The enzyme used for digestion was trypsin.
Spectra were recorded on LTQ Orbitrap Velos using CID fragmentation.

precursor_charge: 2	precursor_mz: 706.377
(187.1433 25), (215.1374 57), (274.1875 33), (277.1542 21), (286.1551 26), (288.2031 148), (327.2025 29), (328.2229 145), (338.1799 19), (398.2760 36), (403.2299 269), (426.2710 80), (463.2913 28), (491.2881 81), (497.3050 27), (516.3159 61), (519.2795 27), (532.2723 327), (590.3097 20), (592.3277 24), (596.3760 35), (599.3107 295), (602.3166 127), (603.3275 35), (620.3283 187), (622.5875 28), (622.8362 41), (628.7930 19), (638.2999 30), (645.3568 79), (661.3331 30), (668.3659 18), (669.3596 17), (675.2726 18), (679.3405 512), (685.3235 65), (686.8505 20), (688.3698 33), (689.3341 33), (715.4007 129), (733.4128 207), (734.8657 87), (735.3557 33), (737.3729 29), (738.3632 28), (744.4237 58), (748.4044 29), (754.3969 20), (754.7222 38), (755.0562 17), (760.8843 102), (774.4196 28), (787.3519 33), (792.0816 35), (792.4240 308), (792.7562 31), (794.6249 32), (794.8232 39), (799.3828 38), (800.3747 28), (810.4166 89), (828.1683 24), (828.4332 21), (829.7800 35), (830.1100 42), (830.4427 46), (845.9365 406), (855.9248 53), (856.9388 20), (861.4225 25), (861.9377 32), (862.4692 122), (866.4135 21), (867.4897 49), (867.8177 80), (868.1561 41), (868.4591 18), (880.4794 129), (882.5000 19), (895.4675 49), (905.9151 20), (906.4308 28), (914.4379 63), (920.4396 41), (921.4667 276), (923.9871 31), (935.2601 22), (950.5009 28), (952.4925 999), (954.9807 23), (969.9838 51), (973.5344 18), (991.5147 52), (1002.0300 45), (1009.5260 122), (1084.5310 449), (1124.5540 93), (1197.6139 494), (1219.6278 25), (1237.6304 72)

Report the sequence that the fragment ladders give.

The neutral mass of the precursor (m/z 706.377, 2+) is 1410.739 Da.

The y series goes from the C-terminus, and its starting value is water plus a proton (19.018):
y2 288.2031: +269.1853 = a gap that could be L/I + R
y3 403.2299: +115.0268 = D
y4 532.2723: +129.0424 = E
y5 679.3405: +147.0682 = F
y6 792.4240: +113.0835 = L/I
y7 921.4667: +129.0427 = E
y8 1084.5310: +163.0643 = Y
y9 1197.6139: +113.0829 = L/I
Last y ion to MH+: 214.13 = a gap that could be L/I + T

b series (read from the N-terminus; start 1.007, a proton):
b2 215.1374: +214.1301 = a gap that could be L/I + T
b3 328.2229: +113.0855 = L/I
b4 491.2881: +163.0652 = Y
b5 620.3283: +129.0402 = E
b6 733.4128: +113.0845 = L/I
b7 880.4794: +147.0666 = F
b8 1009.5260: +129.0466 = E
b9 1124.5540: +115.0280 = D
b10 1237.6304: +113.0764 = L/I
Delta (MH+ - H2O - last b): 156.11 = R

Combined: [214.1301 Da]LYELFEDLR. These steps give only the mass of each gap. Mass does not tell L from I, so L stands for either.

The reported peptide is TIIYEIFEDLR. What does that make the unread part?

214.1301 Da is TI, whose residues add up to 214.132.
Its calculated mass is 1410.739 Da, and the precursor gives 1410.739.

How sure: 0.99
Matched peaks: {"187.1433": "a2", "215.1374": "b2", "277.1542": "int IY", "288.2031": "y2", "328.2229": "b3", "403.2299": "y3", "463.2913": "a4", "491.2881": "b4", "519.2795": "int IIYE", "532.2723": "y4", "590.3097": "y9-H2O^2+", "599.3107": "y9^2+", "602.3166": "b5-H2O", "620.3283": "b5", "661.3331": "y5-H2O", "679.3405": "y5", "715.4007": "b6-H2O", "733.4128": "b6", "774.4196": "y6-H2O", "792.4240": "y6", "862.4692": "b7-H2O", "880.4794": "b7", "921.4667": "y7", "991.5147": "b8-H2O", "1009.5260": "b8", "1084.5310": "y8", "1124.5540": "b9", "1197.6139": "y9", "1219.6278": "b10-H2O", "1237.6304": "b10"}